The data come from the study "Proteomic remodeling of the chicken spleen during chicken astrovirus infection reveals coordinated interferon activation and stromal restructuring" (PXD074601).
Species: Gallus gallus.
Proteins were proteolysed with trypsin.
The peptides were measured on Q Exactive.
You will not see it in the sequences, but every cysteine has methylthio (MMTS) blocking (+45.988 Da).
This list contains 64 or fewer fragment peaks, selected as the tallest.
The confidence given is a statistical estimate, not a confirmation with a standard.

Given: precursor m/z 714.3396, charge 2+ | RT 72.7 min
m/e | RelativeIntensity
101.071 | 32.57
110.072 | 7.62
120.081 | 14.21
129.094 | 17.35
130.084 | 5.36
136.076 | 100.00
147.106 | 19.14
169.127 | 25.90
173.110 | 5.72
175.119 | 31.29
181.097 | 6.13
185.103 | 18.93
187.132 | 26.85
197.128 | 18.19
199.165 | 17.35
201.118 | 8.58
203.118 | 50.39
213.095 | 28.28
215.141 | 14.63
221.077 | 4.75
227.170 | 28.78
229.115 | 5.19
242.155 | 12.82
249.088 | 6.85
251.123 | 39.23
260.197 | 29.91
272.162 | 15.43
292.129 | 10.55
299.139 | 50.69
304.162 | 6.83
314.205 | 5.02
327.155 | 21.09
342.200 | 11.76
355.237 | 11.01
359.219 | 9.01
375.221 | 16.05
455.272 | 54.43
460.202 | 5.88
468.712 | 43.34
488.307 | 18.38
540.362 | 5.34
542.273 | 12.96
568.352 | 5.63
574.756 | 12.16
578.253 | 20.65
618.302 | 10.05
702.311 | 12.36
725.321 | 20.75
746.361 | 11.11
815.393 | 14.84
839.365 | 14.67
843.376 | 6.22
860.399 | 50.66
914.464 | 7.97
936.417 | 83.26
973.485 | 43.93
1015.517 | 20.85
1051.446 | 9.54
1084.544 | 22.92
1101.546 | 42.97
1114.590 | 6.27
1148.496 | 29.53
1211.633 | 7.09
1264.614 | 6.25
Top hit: YYQINQQWER (confidence 0.99)
Modifications: none
Monoisotopic mass: 1426.6630 Da
Bonds covered: 8 of 9
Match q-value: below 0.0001
Protein match: Fibronectin (FN1, P11722)
Position in protein: 60-69
Measured neutral mass: 1426.665 Da
What each peak is: 175.12 [y1]; 304.16 [y2]; 618.30 [y4]; 746.36 [y5]; 860.40 [y6]; 973.49 [y7]; 1101.55 [y8]; 1264.61 [y9]; 843.38 [y6-NH3]; 542.27 [y8-H2O++]; 299.14 [a2]; 101.07 [imm. Q]; 136.08 [imm. Y]
Apparently also in the isolation window: FMPDPNFSGGSDR (2+), giving 578.25 [y6]; 725.32 [y7]; 839.37 [y8]; 936.42 [y9]; 1051.45 [y10]; 1148.50 [y11]